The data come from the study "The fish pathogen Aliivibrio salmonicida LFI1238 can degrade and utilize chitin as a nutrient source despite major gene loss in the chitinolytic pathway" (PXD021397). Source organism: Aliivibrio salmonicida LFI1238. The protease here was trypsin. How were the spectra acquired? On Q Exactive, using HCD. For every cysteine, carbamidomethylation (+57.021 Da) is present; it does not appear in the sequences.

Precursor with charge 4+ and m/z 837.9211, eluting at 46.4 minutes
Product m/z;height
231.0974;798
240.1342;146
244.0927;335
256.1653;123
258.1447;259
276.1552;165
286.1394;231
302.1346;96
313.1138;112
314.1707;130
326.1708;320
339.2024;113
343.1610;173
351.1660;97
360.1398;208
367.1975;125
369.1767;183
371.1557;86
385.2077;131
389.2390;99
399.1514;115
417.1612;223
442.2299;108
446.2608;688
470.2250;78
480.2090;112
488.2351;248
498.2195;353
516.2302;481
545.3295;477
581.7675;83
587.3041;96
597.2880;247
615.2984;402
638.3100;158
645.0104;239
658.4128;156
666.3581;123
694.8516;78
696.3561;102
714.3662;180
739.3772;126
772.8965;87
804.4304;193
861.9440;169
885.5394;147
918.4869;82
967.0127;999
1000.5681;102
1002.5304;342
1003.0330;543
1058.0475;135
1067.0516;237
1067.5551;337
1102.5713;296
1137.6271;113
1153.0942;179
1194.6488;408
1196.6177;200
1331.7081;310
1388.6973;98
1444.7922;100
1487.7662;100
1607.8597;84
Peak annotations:
- 231.0974: b2
- 244.0927: internal DQ
- 256.1653: internal GVV
- 258.1447: y2-H2O
- 276.1552: y2
- 286.1394: internal EGV
- 302.1346: internal TAE
- 314.1707: internal VVD
- 326.1708: internal PLD
- 343.1610: internal VDQ
- 360.1398: b3
- 369.1767: internal AEAP
- 385.2077: internal EGVV
- 389.2390: y3
- 399.1514: b4-H2O
- 417.1612: b4
- 442.2299: internal VVDQ
- 446.2608: y4
- 488.2351: a5
- 498.2195: b5-H2O
- 516.2302: b5
- 545.3295: y5
- 587.3041: a6
- 597.2880: b6-H2O
- 615.2984: b6
- 645.0104: y17+++
- 658.4128: y6
- 666.3581: y12++
- 696.3561: b7-H2O
- 714.3662: b7
- 739.3772: internal PLDYLH
- 804.4304: y14++
- 861.9440: y15++
- 885.5394: y8
- 918.4869: y16++
- 967.0127: y17++
- 1000.5681: y9
- 1002.5304: y18++
- 1003.0330: y18++ isotope
- 1058.0475: y19-H2O++
- 1067.0516: y19++
- 1067.5551: y19++ isotope
- 1102.5713: y20++
- 1137.6271: y10
- 1153.0942: y21++
- 1194.6488: y11
- 1196.6177: y22++
- 1331.7081: y12
- 1444.7922: y13
- 1607.8597: y14
Candidate: TEEGVVVDQSTAEAPLDYLHGHDNLIVGLEK
Probability correct: 0.99
PTMs: none
Molecular formula: C146H230N38O52
Monoisotopic mass: 3347.6521 Da
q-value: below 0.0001
Source protein: Peptidyl-prolyl cis-trans isomerase (slyD, B6EPN3)
Position in protein: 17-47
Protein's organism: Aliivibrio salmonicida
Order taken from the database: T1-E2, D8-Q9, N24-L25, E30-K31